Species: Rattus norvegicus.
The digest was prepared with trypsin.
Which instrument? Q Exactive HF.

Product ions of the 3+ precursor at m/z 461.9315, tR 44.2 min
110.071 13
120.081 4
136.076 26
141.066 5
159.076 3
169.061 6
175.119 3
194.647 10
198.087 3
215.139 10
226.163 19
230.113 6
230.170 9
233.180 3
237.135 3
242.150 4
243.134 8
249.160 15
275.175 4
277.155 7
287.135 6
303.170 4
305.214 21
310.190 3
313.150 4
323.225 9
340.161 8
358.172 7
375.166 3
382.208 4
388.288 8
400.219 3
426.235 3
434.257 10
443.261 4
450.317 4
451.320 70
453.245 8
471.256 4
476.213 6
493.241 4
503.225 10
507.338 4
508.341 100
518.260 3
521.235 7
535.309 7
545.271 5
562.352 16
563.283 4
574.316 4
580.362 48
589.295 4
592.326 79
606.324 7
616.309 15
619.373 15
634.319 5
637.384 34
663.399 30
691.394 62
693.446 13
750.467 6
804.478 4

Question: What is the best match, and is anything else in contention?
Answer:
1. IYAGTGALEGK(tmtpro) [99%]

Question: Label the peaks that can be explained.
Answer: {"Imm-Y": 136.076, "y(1)++": 226.163, "internal AGT": 230.113, "internal GAL": 242.150, "a(2)": 249.160, "b(2)": 277.155, "internal AGTG": 287.135, "tag ion": 305.214, "y(3)-H2O++": 310.190, "y(1)": 451.320, "y(2)": 508.341, "b(6)-H2O": 545.271, "b(6)": 563.283, "a(7)": 606.324, "b(7)-H2O": 616.309, "y(3)-H2O": 619.373, "b(7)": 634.319, "y(3)": 637.384, "y(4)": 750.467, "y(5)-NH3": 804.478}

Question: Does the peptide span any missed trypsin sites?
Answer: Zero.

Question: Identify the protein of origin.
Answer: Synaptojanin-1 (Synj1, Q62910), residues 439 to 449.

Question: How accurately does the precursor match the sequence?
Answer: m/z (calc) = 461.9316; error = -0.3 ppm.

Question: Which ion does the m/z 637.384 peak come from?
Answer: Peak at m/z 637.384, assigned y(3): the last 3 residues (EGK), charge 1+.